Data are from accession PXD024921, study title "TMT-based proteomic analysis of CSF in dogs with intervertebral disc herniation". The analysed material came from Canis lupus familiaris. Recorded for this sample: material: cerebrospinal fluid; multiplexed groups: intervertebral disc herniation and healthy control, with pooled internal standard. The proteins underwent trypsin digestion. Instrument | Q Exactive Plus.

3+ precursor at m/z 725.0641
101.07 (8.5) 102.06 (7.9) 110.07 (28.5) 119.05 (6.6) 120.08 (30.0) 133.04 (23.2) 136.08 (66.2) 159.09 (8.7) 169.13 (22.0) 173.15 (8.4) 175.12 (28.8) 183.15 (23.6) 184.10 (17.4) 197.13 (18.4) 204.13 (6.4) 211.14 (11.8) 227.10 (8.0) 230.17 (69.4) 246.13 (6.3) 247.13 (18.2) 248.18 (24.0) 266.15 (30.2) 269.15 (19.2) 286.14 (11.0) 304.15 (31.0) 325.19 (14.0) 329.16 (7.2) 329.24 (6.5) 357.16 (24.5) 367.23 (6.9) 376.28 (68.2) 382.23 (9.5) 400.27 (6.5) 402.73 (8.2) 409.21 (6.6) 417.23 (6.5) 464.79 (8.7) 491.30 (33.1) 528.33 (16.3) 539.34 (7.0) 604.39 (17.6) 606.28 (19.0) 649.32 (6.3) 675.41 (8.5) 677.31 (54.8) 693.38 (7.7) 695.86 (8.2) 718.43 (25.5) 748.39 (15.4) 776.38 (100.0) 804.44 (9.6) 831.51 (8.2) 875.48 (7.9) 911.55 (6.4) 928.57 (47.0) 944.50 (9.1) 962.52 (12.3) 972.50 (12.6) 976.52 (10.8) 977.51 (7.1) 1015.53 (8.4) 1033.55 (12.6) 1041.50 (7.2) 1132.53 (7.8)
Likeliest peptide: [TMT6plex]-SC[Carbamidomethyl]EAVPVC[Carbamidomethyl]LPLNLDK[TMT6plex]
Estimated confidence: very strong
Chemical formula: C89[13C]8H163N21[15N]2O28S2
Monoisotopic mass: 2172.1688 Da
Precursor mass error: +0.7 ppm
Matched intensity: 48%
Bonds covered: 11 of 14
Neutral mass: 2172.170 Da
Ion assignments:
102.06,immonium E
133.04,immonium C(cam)
230.17,intact tag
325.19,internal PLN
357.16,internal PVC[Carbamidomethyl]
376.28,y1
464.79,y6^2
491.30,y2
604.39,y3
606.28,b3
649.32,a4
677.31,b4
718.43,y4
748.39,a5
776.38,b5
831.51,y5
928.57,y6
944.50,a7
972.50,b7
1132.53,b8